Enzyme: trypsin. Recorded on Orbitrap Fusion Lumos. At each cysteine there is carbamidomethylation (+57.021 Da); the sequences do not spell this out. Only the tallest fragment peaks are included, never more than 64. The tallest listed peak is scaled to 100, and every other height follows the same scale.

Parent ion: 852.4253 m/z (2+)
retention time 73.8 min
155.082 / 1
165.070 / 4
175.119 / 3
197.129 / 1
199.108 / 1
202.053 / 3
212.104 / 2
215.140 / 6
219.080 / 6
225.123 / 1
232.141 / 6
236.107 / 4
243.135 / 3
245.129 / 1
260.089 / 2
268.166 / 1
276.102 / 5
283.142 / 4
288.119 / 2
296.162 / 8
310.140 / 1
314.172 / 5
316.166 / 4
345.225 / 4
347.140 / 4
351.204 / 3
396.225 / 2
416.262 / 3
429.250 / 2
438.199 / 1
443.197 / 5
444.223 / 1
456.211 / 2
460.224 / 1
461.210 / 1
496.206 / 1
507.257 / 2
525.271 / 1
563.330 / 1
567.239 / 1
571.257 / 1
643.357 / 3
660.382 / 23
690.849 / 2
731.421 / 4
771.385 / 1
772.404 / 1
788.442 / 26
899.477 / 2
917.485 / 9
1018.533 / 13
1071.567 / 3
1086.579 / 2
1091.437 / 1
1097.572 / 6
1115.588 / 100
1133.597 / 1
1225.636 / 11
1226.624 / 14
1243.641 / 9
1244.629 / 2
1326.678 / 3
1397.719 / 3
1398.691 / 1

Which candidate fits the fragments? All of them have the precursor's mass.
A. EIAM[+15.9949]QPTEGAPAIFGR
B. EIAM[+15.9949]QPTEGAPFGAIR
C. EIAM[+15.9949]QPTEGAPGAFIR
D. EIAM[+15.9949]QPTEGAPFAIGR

D, which is EIAM[+15.9949]QPTEGAPFAIGR. Matched b and y ion counts: 13 for A, 13 for B, 12 for C and 15 for D.

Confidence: near certain
Interpreted peaks: y11 1115.588, y8 788.442, y6 660.382, y12-NH3 1226.624, y10 1018.533, y12-H2O 1225.636, y12 1243.641, y9 917.485, b3-H2O 296.162, y2 232.141, y11-H2O 1097.572, a2 215.140, AM[+15.9949] internal 219.080, b3 314.172, b4-H2O 443.197, M[+15.9949]Q internal 276.102, APF internal 316.166, AM[+15.9949]Q internal 347.140, y7 731.421, y3 345.225, y1 175.119, y13-CH4SO 1326.678, y6-NH3 643.357, y4 416.262, y14-CH4SO 1397.719, b2 243.135, y9-H2O 899.477, QPTE internal 456.211, PFAI internal 429.250, TEG internal 288.119, IAM[+15.9949]Q internal 460.224, b5-CH4SO 525.271, PF internal 245.129, b2-H2O 225.123, y5 563.330, b4 461.210, PT internal 199.108, b5-H2O 571.257